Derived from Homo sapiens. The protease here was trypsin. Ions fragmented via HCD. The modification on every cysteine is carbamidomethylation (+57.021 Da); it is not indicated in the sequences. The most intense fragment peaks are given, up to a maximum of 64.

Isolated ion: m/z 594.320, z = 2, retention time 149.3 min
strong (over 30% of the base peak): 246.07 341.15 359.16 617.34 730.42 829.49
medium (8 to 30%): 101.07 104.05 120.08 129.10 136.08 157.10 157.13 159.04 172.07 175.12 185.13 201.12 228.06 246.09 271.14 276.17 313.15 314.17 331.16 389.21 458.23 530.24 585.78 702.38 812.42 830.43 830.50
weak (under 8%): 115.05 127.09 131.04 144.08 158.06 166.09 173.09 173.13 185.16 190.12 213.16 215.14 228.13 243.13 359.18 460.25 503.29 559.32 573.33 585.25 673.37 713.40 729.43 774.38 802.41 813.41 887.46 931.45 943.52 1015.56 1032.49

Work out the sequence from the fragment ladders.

Precursor m/z 594.320 at 2+ works out to 1186.625 Da neutral mass.

y ladder from the C-terminus, baseline water + proton = 19.018:
y1 175.12: +156.10 = R
y2 276.17: +101.05 = T
y4 503.29: +227.12 = a gap (could be A + R, or L/I + N, or Q + V, in either order)
y5 617.34: +114.05 = N
y6 730.42: +113.08 = L/I
y7 829.49: +99.07 = V
The last y ion falls 358.14 short of MH+, which corresponds to unidentified residues

Series: b; read from: N-terminus; start: a proton (1.007):
b1 159.04: +158.03 = D with the terminal +43.01
b2 246.07: +87.03 = S
b3 359.16: +113.09 = L/I
b4 458.23: +99.07 = V

Sequence with mass gaps: (carb)-DSLVLN[227.12]TR. Each L may be isoleucine.

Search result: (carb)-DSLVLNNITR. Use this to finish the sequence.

- NI: calculated 227.127, observed 227.12
The whole peptide comes to 1186.631 Da, against 1186.625 measured.

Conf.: 99%
Annotated peaks: 131.04 is a1, 159.04 is b1, 173.13 is internal-SL-CO, 175.12 is y1, 185.16 is internal-LV-CO, 201.12 is internal-SL, 213.16 is internal-LV, 215.14 is internal-IT, 228.06 is b2-H2O, 228.13 is internal-LN, 246.07 is b2, 276.17 is y2, 331.16 is a3, 341.15 is b3-H2O, 359.16 is b3, 458.23 is b4, 503.29 is y4, 617.34 is y5, 713.40 is y6-NH3, 730.42 is y6, 829.49 is y7